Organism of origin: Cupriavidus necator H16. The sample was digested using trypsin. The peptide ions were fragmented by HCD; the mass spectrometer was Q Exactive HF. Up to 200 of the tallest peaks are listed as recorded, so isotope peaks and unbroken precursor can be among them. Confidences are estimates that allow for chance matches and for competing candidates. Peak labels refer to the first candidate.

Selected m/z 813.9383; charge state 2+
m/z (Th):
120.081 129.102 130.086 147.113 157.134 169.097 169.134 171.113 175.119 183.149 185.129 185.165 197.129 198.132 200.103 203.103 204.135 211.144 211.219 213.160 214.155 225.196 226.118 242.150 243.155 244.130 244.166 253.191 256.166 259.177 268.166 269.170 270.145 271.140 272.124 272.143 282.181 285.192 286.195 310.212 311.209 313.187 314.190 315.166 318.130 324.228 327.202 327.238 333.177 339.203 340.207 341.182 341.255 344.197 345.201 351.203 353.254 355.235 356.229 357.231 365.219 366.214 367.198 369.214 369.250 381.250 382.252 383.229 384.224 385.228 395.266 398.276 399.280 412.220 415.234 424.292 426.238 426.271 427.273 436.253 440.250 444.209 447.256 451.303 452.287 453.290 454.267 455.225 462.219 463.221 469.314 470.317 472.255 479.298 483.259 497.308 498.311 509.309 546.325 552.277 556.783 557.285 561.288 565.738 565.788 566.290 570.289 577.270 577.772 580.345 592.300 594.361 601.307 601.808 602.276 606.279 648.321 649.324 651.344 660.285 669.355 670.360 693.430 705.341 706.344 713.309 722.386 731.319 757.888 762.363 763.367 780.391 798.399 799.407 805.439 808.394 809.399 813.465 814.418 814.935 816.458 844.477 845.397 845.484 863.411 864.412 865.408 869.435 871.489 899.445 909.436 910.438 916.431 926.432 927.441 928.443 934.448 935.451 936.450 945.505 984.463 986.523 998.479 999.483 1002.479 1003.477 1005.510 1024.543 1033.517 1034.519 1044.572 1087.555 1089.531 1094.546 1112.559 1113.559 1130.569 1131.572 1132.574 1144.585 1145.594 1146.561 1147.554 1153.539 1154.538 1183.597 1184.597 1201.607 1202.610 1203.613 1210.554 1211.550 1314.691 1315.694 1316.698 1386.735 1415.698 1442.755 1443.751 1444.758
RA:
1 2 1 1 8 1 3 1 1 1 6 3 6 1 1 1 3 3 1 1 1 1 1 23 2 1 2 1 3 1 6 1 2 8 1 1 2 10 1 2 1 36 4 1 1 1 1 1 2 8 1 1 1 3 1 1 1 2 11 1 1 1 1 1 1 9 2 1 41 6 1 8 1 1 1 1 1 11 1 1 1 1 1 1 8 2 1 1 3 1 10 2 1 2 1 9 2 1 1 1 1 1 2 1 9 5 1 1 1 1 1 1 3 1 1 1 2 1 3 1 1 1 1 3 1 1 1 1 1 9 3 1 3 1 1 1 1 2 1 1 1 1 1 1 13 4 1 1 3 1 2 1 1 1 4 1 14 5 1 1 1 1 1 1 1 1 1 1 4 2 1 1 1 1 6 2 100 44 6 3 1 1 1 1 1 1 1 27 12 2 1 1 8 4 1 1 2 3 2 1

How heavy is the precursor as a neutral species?
First m/z − 1.00728, then × 2: 1625.862 Da.

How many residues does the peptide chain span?
The peptide has 18 residues.

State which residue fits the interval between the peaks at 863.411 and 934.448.
A residue mass of 71.037, that of alanine (A), matches the observed gap of 71.037.

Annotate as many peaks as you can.
147.113 y1 +K | 204.135 y2 +G | 333.177 y3 +E | 462.219 y4 +E | 561.288 y5 +V | 648.321 y6 +S | 705.341 y7 +G | 762.363 y8 +G | 863.411 y9 +T | 934.448 y10 +A | 1033.517 y11 +V | 1130.569 y12 +P | 565.788 y12²⁺ | 1201.607 y13 +A | 601.307 y13²⁺ | 1314.691 y14 +L | 1442.755 y16 +GA | 185.129 b2 +AI | 242.150 b3 +G | 313.187 b4 +A | 426.271 b5 +L | 497.308 b6 +A | 594.361 b7 +P | 693.430 b8 +V | 129.102 y1-H2O | 130.086 y1-NH3 | 315.166 y3-H2O | 444.209 y4-H2O | 845.397 y9-H2O | 916.431 y10-H2O | 1112.559 y12-H2O | 556.783 y12-H2O²⁺ | 1183.597 y13-H2O | 592.300 y13-H2O²⁺ | 479.298 b6-H2O | 157.134 a2 | 214.155 a3 | 285.192 a4 | 398.276 a5 | 469.314 a6 | 169.097 internal AP | 169.134 internal PV-CO | 171.113 internal IG | 197.129 internal PV | 226.118 internal GSV-H2O | 244.130 internal GSV | 256.166 internal ALA | 268.166 internal APV | 282.181 internal LAP | 339.203 internal APVA | 355.235 internal IGAL | 369.214 internal PVAT | 381.250 internal LAPV | 426.238 internal PVATG | 483.259 internal PVATGG | 198.132 internal PV+i | 243.155 b3+i | 269.170 internal APV+i | 286.195 a4+i | 314.190 b4+i | 340.207 internal APVA+i | 382.252 internal LAPV+i | 399.280 a5+i | 427.273 b5+i | 463.221 y4+i | 470.317 a6+i | 498.311 b6+i | 557.285 y12-H2O²⁺+i | 566.290 y12²⁺+i | 601.808 y13²⁺+i | 649.324 y6+i | 706.344 y7+i | 763.367 y8+i | 864.412 y9+i | 865.408 y9+2i | 935.451 y10+i | 936.450 y10+2i | 1034.519 y11+i | 1113.559 y12-H2O+i | 1131.572 y12+i | 1132.574 y12+2i | 1184.597 y13-H2O+i | 1202.610 y13+i | 1203.613 y13+2i | 1315.694 y14+i | 1316.698 y14+2i | 1443.751 y16+i | 1444.758 y16+2i

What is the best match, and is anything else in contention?
AIGALAPVATGGSVEEGK (confident)

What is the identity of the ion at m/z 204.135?
The ion at m/z 204.135 is y2, corresponding to the last 2 residues (GK), charge 1+.

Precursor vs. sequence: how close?
By calculation the m/z is 813.9385, which means an error of -0.2 ppm.